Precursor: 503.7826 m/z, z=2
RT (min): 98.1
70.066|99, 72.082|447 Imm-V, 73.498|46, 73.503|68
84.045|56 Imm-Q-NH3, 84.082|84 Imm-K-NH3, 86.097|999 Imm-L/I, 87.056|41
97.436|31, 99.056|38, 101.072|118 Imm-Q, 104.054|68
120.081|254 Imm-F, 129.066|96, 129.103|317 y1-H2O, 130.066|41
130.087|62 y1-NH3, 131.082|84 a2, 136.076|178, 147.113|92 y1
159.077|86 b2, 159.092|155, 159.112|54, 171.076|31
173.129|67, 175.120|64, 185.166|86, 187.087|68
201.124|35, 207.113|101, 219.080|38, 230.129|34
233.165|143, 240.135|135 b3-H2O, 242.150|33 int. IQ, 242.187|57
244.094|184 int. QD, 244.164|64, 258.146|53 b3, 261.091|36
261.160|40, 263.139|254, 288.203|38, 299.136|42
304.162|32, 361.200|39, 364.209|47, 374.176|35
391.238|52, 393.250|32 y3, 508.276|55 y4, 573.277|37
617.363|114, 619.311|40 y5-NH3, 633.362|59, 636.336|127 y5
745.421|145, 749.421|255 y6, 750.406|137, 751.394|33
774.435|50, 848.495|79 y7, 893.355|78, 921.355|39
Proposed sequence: ASVIQDFVK - 0.99
Modifications: none
Elemental formula: C46H75N11O14
Mass error: +1.1 ppm
Bond coverage: 6 of 8
Protein match: CGG triplet repeat-binding protein 1 (Cggbp1, Q8BHG9)
Protein's organism: Mus musculus
Observed mass: 1005.551 Da

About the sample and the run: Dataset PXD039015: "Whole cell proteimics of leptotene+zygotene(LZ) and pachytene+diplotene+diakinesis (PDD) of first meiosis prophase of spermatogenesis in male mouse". Organism: Mus musculus. Digested with trypsin. Precursors were fragmented using HCD; instrument: Q Exactive Plus.